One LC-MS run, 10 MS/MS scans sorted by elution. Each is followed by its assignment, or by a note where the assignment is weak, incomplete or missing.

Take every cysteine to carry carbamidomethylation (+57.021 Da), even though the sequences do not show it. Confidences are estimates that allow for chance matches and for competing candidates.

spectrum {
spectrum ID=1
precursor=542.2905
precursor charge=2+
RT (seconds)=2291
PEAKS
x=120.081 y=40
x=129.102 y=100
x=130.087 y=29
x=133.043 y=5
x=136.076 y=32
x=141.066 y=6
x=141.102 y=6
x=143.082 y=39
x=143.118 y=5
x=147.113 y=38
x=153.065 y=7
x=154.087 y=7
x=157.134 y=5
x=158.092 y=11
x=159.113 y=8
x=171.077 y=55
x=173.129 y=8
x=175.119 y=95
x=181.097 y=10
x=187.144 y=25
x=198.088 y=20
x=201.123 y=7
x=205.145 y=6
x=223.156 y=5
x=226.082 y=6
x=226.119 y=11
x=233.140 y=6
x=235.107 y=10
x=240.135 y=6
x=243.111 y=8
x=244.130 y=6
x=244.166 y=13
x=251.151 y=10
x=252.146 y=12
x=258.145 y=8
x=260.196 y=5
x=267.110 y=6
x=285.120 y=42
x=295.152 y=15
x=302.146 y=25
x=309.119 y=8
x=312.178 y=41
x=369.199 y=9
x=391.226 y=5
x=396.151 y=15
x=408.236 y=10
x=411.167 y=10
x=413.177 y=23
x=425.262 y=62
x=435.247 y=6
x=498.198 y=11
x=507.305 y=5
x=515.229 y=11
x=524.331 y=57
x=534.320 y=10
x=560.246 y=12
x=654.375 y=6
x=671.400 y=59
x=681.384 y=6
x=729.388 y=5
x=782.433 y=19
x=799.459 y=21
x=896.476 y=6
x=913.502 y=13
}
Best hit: (+26.02)-SGNQFVLHR
Confidence: 0.90
Modifications: an acetaldehyde adduct on the N-terminus
Order not shown by the fragments: S1-G2
Peak labels:
imm(F): 120.081
a_2: 143.082
b_2-H2O: 153.065
y_1-NH3: 158.092
b_2: 171.077
y_1: 175.119
LH-CO internal: 223.156
NQ internal: 243.111
LH internal: 251.151
b_3-H2O: 267.110
b_3: 285.120
y_2-NH3: 295.152
y_2: 312.178
b_4-NH3: 396.151
y_3-NH3: 408.236
b_4: 413.177
y_3: 425.262
y_4-NH3: 507.305
y_4: 524.331
b_5: 560.246
y_5-NH3: 654.375
y_5: 671.400
y_6-NH3: 782.433
y_6: 799.459
y_7-NH3: 896.476
y_7: 913.502

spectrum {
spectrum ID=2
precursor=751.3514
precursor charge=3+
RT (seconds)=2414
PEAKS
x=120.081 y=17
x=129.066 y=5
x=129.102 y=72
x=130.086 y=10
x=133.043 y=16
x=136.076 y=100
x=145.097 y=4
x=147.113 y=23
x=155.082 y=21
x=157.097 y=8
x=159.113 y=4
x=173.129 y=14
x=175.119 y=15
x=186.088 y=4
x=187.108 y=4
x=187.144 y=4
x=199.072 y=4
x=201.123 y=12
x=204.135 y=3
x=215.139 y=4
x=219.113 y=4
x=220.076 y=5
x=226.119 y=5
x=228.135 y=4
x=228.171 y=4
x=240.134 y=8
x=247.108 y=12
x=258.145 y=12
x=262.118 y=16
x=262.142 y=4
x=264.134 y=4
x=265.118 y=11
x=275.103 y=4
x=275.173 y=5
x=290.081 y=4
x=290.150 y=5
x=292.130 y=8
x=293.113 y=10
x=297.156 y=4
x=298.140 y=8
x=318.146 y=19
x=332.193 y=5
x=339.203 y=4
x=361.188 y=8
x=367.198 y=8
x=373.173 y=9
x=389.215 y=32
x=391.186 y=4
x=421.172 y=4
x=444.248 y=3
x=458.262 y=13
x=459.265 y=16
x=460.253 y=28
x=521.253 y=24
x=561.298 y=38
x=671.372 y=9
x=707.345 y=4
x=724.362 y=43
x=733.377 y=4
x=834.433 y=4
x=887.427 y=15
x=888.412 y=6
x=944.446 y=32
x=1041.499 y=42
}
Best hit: VKESVQYECSPGYYTAGGQK at M+1
Confidence: 0.99
Modifications: only the fixed ones
Chemical formula: C98H147N25O34S
Order not shown by the fragments: V1-K2, E3-S4, V5-Q6, E8-S10
Peak labels:
AG internal: 129.066
y_1-H2O: 129.102
y_1-NH3: 130.086
imm(C(cam)): 133.043
imm(Y): 136.076
y_1: 147.113
PG internal: 155.082
SV-CO internal: 159.113
GQ internal: 186.088
SV internal: 187.108
VQ internal: 228.135
b_2: 228.171
YT-H2O internal: 247.108
y_2-NH3: 258.145
QY-CO internal: 264.134
YT internal: 265.118
YE-H2O internal: 275.103
y_2: 275.173
EC internal: 290.081
QY internal: 292.130
YE internal: 293.113
PGY internal: 318.146
y_3: 332.193
b_3-H2O: 339.203
y_4: 389.215
QYE internal: 421.172
b_4: 444.248
y_5: 460.253
y_10 2+: 521.253
y_6: 561.298
b_6: 671.372
y_7: 724.362
b_7: 834.433
y_8: 887.427
y_9: 944.446
y_10: 1041.499

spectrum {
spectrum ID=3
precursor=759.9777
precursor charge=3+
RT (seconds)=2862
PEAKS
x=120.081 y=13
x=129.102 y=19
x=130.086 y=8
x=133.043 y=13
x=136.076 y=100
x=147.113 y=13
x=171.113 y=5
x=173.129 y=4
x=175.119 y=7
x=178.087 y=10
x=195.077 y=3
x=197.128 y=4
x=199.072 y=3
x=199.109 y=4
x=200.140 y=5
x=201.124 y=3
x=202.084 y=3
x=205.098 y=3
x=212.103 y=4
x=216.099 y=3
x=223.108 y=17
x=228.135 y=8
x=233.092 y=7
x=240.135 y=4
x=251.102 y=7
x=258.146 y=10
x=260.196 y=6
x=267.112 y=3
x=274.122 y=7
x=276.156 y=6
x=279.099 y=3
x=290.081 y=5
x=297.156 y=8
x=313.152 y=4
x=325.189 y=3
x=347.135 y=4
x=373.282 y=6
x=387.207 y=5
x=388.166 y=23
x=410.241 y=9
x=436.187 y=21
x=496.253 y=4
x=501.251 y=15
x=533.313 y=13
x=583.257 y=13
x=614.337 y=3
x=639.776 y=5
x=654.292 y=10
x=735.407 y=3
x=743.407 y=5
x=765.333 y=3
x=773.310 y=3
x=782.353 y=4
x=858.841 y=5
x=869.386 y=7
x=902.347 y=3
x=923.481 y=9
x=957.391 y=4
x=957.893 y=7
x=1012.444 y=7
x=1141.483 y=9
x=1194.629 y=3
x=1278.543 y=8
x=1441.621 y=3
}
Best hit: YSNPTNCYHEE(+14.02)SQAFCEK
Confidence: 0.85
Runners-up: something unlisted (0.15)
Modifications: methylation on E11
Chemical formula: C96H136N26O35S2
Order not shown by the fragments: Y1-S2, P4-C7
Peak labels:
imm(F): 120.081
y_1-H2O: 129.102
y_1-NH3: 130.086
imm(C(cam)): 133.043
imm(Y): 136.076
y_1: 147.113
PT-CO internal: 171.113
PT internal: 199.109
SN internal: 202.084
NP internal: 212.103
TN internal: 216.099
a_2: 223.108
b_2-H2O: 233.092
b_2: 251.102
y_2-H2O: 258.146
HE internal: 267.112
y_2: 276.156
CE internal: 290.081
NPT internal: 313.152
b_3-H2O: 347.135
y_3: 436.187
y_4: 583.257
y_10 2+: 639.776
y_5: 654.292
y_6-NH3: 765.333
PTNCYH internal: 773.310
y_6: 782.353
y_7: 869.386
y_15 2+: 957.391
y_15 2+ isotope: 957.893
y_8: 1012.444
y_9: 1141.483
y_10: 1278.543
y_11: 1441.621

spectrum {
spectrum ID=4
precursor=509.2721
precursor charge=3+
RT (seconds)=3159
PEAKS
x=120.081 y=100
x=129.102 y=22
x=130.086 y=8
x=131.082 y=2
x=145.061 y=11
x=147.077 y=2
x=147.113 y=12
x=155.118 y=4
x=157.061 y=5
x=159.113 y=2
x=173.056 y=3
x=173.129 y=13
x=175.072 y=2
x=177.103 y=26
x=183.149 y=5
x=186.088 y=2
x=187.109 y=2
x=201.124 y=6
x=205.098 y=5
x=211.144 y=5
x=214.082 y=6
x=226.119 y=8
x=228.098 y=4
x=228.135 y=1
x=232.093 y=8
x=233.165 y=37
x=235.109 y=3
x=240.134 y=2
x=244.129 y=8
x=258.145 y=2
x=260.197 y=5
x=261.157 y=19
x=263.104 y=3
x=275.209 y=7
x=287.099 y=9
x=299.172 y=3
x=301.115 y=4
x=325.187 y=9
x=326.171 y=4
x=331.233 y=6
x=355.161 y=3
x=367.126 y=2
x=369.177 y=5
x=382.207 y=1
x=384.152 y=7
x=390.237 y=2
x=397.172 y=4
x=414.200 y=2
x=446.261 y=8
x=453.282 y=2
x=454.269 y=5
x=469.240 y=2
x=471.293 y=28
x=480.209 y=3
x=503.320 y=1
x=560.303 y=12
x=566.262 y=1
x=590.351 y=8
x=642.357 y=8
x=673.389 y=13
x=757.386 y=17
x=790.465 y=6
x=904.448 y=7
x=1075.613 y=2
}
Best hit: GFSSAN(+0.98)GITVSLDKK at M+1
Confidence: 0.85
Runners-up: something unlisted (0.15)
Modifications: deamidation on N6
Chemical formula: C66H109N17O24
Order not shown by the fragments: G1-F2, S3-I8, T9-V10
Peak labels:
imm(F): 120.081
y_1-H2O: 129.102
y_1-NH3: 130.086
y_1: 147.113
a_2: 177.103
y_3-NH3 2+: 187.109
b_2: 205.098
y_2: 275.209
y_3: 390.237
y_4: 503.320
y_5: 590.351
y_7: 790.465

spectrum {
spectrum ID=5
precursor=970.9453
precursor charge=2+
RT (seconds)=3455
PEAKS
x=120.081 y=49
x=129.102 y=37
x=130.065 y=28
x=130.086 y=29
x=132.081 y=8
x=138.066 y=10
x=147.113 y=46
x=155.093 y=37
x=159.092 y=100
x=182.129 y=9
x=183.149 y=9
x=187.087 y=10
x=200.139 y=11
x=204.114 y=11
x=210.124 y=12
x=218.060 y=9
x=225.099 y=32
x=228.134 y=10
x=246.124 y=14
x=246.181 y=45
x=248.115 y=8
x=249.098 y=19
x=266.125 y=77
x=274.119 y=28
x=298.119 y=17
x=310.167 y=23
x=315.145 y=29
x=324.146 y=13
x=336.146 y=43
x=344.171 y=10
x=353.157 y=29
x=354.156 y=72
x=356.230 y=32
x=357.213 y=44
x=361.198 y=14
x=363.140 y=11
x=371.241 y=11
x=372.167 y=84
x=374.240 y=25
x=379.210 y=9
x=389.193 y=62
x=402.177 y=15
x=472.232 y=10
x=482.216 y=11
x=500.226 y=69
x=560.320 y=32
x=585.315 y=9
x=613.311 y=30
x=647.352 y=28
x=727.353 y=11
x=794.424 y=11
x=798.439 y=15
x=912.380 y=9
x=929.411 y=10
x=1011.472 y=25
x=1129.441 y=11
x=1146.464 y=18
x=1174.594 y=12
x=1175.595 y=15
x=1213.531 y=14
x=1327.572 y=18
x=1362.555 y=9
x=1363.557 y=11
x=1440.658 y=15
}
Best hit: FSHQLNSDGCFSWQVK at M+1
Confidence: 0.99
Modifications: only the fixed ones
Chemical formula: C86H122N24O26S
Order not shown by the fragments: F1-H3, S7-D8, G9-C10
Peak labels:
imm(F): 120.081
y_1-H2O: 129.102
y_1-NH3: 130.086
y_1: 147.113
imm(W): 159.092
LN-CO internal: 200.139
GC internal: 218.060
SH internal: 225.099
LN internal: 228.134
SW-CO internal: 246.124
y_2: 246.181
HQ internal: 266.125
SW internal: 274.119
WQ internal: 315.145
a_3: 344.171
SHQ internal: 353.157
b_3-H2O: 354.156
y_3-H2O: 356.230
y_3-NH3: 357.213
b_3: 372.167
y_3: 374.240
HQL internal: 379.210
SWQ internal: 402.177
a_4: 472.232
b_4-H2O: 482.216
b_4: 500.226
y_4: 560.320
a_5: 585.315
b_5: 613.311
y_5: 647.352
b_6: 727.353
y_6: 794.424
b_8-NH3: 912.380
b_8: 929.411
y_8: 1011.472
b_10-NH3: 1129.441
b_10: 1146.464
y_10: 1213.531
y_11: 1327.572
b_12-H2O: 1362.555
b_12-H2O isotope: 1363.557
y_12: 1440.658

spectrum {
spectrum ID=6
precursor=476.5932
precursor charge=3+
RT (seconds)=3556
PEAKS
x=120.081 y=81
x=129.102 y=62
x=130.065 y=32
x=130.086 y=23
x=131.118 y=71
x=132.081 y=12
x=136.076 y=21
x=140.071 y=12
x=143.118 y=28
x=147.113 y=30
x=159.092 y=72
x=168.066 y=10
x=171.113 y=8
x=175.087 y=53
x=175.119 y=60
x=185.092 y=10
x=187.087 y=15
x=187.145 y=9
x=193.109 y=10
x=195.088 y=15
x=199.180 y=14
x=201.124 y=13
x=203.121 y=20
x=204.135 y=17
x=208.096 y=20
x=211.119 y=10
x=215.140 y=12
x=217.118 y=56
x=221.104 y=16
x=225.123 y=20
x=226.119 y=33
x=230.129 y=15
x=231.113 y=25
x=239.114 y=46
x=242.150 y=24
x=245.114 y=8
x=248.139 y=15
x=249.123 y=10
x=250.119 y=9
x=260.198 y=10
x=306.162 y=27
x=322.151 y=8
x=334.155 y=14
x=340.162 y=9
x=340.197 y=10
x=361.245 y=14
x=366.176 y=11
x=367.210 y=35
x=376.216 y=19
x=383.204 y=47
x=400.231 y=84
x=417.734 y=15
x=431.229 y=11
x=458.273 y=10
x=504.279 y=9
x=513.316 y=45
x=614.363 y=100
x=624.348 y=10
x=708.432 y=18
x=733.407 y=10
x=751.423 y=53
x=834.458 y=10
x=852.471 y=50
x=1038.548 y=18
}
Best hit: LQFWTHTLPQR at M+1
Confidence: 0.99
Modifications: none
Chemical formula: C67H99N19O16
Order not shown by the fragments: L1-Q2, P9-Q10
Peak labels:
imm(F): 120.081
imm(W): 159.092
y_1: 175.119
TL-CO internal: 187.145
TH-CO internal: 211.119
TL internal: 215.140
TH-H2O internal: 221.104
b_2-NH3: 225.123
PQ internal: 226.119
TH internal: 239.114
b_2: 242.150
FW-CO internal: 306.162
THT-H2O internal: 322.151
FW internal: 334.155
THT internal: 340.162
y_6-H2O 2+: 367.210
y_6 2+: 376.216
y_3-NH3: 383.204
y_3: 400.231
y_7-H2O 2+: 417.734
y_4: 513.316
y_5: 614.363
y_6-H2O: 733.407
y_6: 751.423
y_7-H2O: 834.458
y_7: 852.471
y_8: 1038.548

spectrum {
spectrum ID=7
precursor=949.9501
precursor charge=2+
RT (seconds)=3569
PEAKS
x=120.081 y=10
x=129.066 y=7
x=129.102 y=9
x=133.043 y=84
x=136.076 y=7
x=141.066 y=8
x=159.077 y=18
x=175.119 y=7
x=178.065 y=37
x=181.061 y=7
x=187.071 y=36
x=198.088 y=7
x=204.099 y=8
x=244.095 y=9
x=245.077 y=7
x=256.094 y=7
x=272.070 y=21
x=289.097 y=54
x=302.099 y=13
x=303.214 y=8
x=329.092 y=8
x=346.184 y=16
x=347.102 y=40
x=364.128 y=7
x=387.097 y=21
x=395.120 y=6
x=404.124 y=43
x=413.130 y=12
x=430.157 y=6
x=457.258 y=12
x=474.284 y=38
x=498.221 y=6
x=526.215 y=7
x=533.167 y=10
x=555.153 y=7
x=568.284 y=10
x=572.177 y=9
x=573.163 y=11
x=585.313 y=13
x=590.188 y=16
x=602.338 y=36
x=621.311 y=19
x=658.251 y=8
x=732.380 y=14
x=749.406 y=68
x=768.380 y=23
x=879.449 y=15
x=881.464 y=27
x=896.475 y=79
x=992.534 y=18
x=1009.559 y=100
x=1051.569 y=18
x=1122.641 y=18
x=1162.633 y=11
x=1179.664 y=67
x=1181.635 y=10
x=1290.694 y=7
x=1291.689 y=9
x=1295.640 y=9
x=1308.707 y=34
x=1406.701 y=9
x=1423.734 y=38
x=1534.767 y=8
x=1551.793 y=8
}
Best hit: GECQDEGILFFQGNRK at M+1
Confidence: 0.99
Modifications: only the fixed ones
Chemical formula: C81H124N24O27S
Order not shown by the fragments: G1-E2, G13-N14, R15-K16
Peak labels:
imm(F): 120.081
y_1-H2O: 129.102
imm(C(cam)): 133.043
a_2: 159.077
b_2: 187.071
QD internal: 244.095
DE internal: 245.077
CQ internal: 289.097
DEG internal: 302.099
y_2: 303.214
b_3-H2O: 329.092
b_3: 347.102
CQD internal: 404.124
QDEG internal: 430.157
y_4: 474.284
ECQD internal: 533.167
b_5-H2O: 572.177
b_5-NH3: 573.163
y_5-NH3: 585.313
b_5: 590.188
y_5: 602.338
y_6-NH3: 732.380
y_6: 749.406
y_7-NH3: 879.449
y_7: 896.475
y_8-NH3: 992.534
y_8: 1009.559
y_9: 1122.641
y_10-NH3: 1162.633
y_10: 1179.664
y_11-H2O: 1290.694
y_11-NH3: 1291.689
y_11: 1308.707
y_12-NH3: 1406.701
y_12: 1423.734
y_13-NH3: 1534.767
y_13: 1551.793

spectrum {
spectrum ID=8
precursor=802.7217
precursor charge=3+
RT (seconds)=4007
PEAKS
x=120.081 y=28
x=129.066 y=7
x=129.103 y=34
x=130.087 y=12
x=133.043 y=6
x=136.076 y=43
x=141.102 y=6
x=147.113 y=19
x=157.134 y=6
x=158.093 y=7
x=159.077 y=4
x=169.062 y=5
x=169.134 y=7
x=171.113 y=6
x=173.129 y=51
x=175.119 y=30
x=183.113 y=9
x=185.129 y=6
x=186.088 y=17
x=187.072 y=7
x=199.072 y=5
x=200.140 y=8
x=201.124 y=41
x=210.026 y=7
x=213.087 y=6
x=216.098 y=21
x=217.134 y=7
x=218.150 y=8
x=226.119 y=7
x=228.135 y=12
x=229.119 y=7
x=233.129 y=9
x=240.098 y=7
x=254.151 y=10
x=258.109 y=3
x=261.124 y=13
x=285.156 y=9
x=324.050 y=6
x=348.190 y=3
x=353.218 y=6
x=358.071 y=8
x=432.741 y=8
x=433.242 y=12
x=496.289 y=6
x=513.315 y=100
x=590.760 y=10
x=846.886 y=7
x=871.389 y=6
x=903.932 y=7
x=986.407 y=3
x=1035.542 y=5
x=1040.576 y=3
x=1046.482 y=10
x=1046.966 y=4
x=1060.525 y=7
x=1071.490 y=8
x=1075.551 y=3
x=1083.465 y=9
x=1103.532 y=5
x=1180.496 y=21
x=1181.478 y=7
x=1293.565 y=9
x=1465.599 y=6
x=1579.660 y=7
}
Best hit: SLLNGDIGECRDNAYVDPQLR at M+1
Confidence: 0.45
Runners-up: SLLN(+0.98)GDIGECRDNAYVDPQLR (0.35); something unlisted (0.20)
A deamidated peptide is hard to tell from a heavier isotope of the unmodified one.
Peak labels (first sequence):
imm(C(cam)): 133.043
imm(Y): 136.076
y_1-NH3: 158.093
a_2: 173.129
y_1: 175.119
b_2-H2O: 183.113
b_2: 201.124
LNG internal: 285.156
y_4-NH3: 496.289
y_4: 513.315
y_14 2+: 846.886
y_18 2+: 1046.482
y_9: 1075.551

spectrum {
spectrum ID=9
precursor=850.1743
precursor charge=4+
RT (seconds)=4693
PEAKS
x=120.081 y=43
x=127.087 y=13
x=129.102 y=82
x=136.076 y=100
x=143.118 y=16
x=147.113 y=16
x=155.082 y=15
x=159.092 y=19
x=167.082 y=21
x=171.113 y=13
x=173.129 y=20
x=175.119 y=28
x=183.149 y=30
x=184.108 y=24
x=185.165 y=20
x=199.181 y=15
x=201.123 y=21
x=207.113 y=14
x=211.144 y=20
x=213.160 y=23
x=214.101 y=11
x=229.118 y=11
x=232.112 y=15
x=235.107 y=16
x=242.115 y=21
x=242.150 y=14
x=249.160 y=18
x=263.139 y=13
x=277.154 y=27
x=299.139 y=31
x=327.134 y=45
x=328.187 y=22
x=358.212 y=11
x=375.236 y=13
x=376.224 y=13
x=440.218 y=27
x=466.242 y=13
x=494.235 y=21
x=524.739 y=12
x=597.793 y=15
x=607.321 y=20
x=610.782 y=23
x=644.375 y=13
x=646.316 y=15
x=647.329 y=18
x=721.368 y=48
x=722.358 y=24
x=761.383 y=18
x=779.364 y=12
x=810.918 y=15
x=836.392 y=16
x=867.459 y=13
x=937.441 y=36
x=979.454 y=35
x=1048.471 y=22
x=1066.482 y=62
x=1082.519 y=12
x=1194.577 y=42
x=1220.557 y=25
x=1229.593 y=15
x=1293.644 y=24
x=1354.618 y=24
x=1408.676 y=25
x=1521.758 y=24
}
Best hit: VADAHLDGAESATVYYLVLDVKETDCSVLSR at M+1
Confidence: 0.99
Modifications: only the fixed ones
Chemical formula: C147H234N38O52S
Order not shown by the fragments: V1-A2, D3-H5, D7-G8, A9-E10, A12-Y16, K22-E23, C26-V28, L29-S30
Peak labels:
imm(Y): 136.076
a_2: 143.118
b_2: 171.113
TV-CO internal: 173.129
y_1: 175.119
LV-CO internal: 185.165
TV internal: 201.123
LV internal: 213.160
LD internal: 229.118
YL-CO internal: 249.160
VY internal: 263.139
YL internal: 277.154
YY-CO internal: 299.139
YY internal: 327.134
VLD internal: 328.187
y_3-NH3: 358.212
y_3: 375.236
YLV internal: 376.224
YYL internal: 440.218
a_5: 466.242
b_5: 494.235
b_11-H2O 2+: 524.739
y_10 2+: 597.793
b_6: 607.321
b_13-H2O 2+: 610.782
y_11 2+: 647.329
y_6: 721.368
y_13 2+: 761.383
b_8: 779.364
y_14 2+: 810.918
y_7: 836.392
y_15 2+: 867.459
y_8: 937.441
b_10: 979.454
b_11-H2O: 1048.471
b_11: 1066.482
y_10: 1194.577
b_13-H2O: 1220.557
y_11: 1293.644
y_12: 1408.676
y_13: 1521.758

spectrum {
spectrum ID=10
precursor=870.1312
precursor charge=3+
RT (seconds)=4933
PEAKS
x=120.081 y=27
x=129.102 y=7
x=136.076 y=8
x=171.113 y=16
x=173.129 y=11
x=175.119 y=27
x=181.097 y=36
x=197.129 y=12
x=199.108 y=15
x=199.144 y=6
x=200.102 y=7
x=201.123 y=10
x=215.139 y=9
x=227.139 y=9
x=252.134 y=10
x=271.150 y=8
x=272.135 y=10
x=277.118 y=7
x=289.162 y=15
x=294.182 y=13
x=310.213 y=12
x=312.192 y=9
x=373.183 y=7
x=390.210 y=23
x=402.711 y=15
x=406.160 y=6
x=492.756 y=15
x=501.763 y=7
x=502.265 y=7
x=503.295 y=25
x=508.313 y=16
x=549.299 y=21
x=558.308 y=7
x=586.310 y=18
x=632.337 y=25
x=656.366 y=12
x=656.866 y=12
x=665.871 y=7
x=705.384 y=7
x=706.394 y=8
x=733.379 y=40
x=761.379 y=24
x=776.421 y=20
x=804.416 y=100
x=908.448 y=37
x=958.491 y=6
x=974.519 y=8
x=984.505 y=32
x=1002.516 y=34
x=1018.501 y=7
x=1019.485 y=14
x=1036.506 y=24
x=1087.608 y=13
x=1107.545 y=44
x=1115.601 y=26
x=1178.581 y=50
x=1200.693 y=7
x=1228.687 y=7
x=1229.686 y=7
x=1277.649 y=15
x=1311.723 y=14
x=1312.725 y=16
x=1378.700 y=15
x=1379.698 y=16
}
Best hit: RNPFAFAPTLLTVAAQFEELTNR at M+2
Confidence: 0.99
Modifications: none
Chemical formula: C119H184N32O34
Order not shown by the fragments: R1-N2, P3-A5, P8-T9
Peak labels:
imm(F): 120.081
VA internal: 171.113
TV-CO internal: 173.129
y_1: 175.119
PT-H2O internal: 181.097
TL-H2O internal: 197.129
PT internal: 199.108
AQ internal: 200.102
TV internal: 201.123
TL internal: 215.139
b_2: 271.150
y_2-NH3: 272.135
FE internal: 277.118
y_2: 289.162
PTL-H2O internal: 294.182
PTL internal: 312.192
y_3-NH3: 373.183
y_3: 390.210
b_7 2+: 402.711
FEE internal: 406.160
b_9-H2O 2+: 492.756
b_9 2+: 501.763
b_9 2+ isotope: 502.265
y_4: 503.295
b_10-H2O 2+: 549.299
b_10 2+: 558.308
b_5: 586.310
y_5: 632.337
b_12-H2O 2+: 656.366
b_12-H2O 2+ isotope: 656.866
a_6: 705.384
b_13-NH3 2+: 706.394
b_6: 733.379
y_6: 761.379
a_7: 776.421
b_7: 804.416
y_7: 908.448
a_9: 974.519
b_9-H2O: 984.505
b_9: 1002.516
y_8-H2O: 1018.501
y_8-NH3: 1019.485
y_8: 1036.506
a_10: 1087.608
y_9: 1107.545
b_10: 1115.601
y_10: 1178.581
a_11: 1200.693
b_11: 1228.687
b_11 isotope: 1229.686
y_11: 1277.649
b_12-H2O: 1311.723
b_12-H2O isotope: 1312.725
y_12: 1378.700
y_12 isotope: 1379.698

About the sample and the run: Peptides were generated by digestion with trypsin. Run on Q Exactive, fragmented with HCD.